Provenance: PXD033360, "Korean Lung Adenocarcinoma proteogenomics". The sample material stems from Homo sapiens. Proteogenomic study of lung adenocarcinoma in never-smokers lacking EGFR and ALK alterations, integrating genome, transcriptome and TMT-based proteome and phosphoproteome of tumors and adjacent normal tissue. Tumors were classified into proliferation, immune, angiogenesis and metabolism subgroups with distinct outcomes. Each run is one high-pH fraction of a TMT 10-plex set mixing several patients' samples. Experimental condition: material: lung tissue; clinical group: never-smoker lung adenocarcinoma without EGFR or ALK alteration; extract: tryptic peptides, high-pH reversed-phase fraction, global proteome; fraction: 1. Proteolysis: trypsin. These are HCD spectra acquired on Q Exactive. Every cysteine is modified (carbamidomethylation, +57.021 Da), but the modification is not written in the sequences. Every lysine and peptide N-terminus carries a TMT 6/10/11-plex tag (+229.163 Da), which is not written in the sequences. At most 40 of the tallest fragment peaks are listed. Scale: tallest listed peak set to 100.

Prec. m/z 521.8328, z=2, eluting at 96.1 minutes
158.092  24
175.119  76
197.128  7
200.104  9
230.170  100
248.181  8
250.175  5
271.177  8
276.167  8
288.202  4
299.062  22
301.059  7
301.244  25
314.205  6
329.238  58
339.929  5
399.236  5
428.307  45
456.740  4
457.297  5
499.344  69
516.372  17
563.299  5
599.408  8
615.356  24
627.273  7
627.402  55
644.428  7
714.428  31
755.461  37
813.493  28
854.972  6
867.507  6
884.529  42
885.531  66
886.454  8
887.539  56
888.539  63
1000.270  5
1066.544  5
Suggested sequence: VVAQQIR
Reliability: 99%
Modified residues: only the fixed ones; Calculated mass: 1041.6498 Da; Mass error: +1.2 ppm; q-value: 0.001; Source protein: Alpha-L-iduronidase (IDUA, P35475); Protein positions: 278-284; Protein's organism: Homo sapiens; Measured neutral mass: 1041.651 Da; Residues whose order the peaks leave open: none
Peaks accounted for: 230.170 cleaved tag, 175.119 y1, 499.344 b3, 329.238 b1, 627.402 b4, 428.307 b2, 755.461 b5, 714.428 y6, 301.244 a1, 158.092 y1-NH3, 615.356 y5, 200.104 int(AQ), 599.408 a4, 271.177 y2-NH3, 399.236 y3-NH3, 288.202 y2